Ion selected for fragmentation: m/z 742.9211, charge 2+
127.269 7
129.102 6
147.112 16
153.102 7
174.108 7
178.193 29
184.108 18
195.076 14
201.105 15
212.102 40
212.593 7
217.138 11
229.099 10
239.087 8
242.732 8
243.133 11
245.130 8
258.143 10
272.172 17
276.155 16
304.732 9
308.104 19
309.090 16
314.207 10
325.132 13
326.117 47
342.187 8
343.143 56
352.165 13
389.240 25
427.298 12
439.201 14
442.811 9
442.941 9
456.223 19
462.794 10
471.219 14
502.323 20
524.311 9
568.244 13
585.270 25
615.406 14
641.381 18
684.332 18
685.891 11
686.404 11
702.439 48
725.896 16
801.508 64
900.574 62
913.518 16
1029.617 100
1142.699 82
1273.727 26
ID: NPMLEVVSLLLEK, 0.99
Molecular formula: C67H117N15O20S; Calculated mass: 1483.8320 Da; Precursor error: -2.9 ppm; Share of listed intensity explained: 74%; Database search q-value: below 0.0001; Protein match: Lecithin retinol acyltransferase (LRAT, O95237); Position in protein: 3-15; Organism: Homo sapiens; Precursor neutral mass: 1483.828 Da
Marked peaks: 147.112 is y1 | 276.155 is y2 | 389.240 is y3 | 502.323 is y4 | 615.406 is y5 | 702.439 is y6 | 801.508 is y7 | 900.574 is y8 | 1029.617 is y9 | 1142.699 is y10 | 1273.727 is y11 | 212.102 is b2 | 343.143 is b3 | 456.223 is b4 | 585.270 is b5 | 684.332 is b6 | 129.102 is y1-H2O | 258.143 is y2-H2O | 195.076 is b2-NH3 | 325.132 is b3-H2O | 326.117 is b3-NH3 | 439.201 is b4-NH3 | 568.244 is b5-NH3 | 184.108 is a2 | 201.105 is int PM-CO | 217.138 is int ML-CO | 229.099 is int PM | 243.133 is int LE | 245.130 is int ML | 314.207 is int SLL

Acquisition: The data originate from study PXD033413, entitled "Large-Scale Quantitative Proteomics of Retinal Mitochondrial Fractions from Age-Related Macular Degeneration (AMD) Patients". The sample material stems from Homo sapiens. Sample details: material: retinal pigment epithelium, organelle-enriched fraction; clinical group: no AMD (Minnesota Grading System stage 1). Cleaved with trypsin. Instrument | Orbitrap Fusion Lumos.